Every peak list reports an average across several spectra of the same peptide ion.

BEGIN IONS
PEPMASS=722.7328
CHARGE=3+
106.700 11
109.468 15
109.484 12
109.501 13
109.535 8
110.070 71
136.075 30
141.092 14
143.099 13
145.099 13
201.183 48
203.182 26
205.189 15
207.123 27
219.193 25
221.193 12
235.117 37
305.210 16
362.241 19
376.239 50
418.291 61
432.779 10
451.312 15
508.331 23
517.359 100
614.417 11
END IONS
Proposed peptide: [+304.2054]-LVPHLYC[+57.0215]IGDAN[+0.9840]GK[+304.2054]
How sure: 99%
Formula: C83[13C]14H156N24[15N]2O27S; Intensity explained: 65%; Bond coverage: 7 of 13; From protein: Dihydrolipoyl dehydrogenase 2, chloroplastic (LPD2, F4JLP5)
Peak assignments: y1+ 451.31, y2+ 508.33, b1+ 418.29, b2+ 517.36, b3+ 614.42, b4++ 376.24, b5++ 432.78, internal PH-CO 207.12, internal PH 235.12, immonium H 110.07, immonium Y 136.08, whole tag 305.21

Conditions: Taxon: Arabidopsis thaliana. Acquired with HCD fragmentation.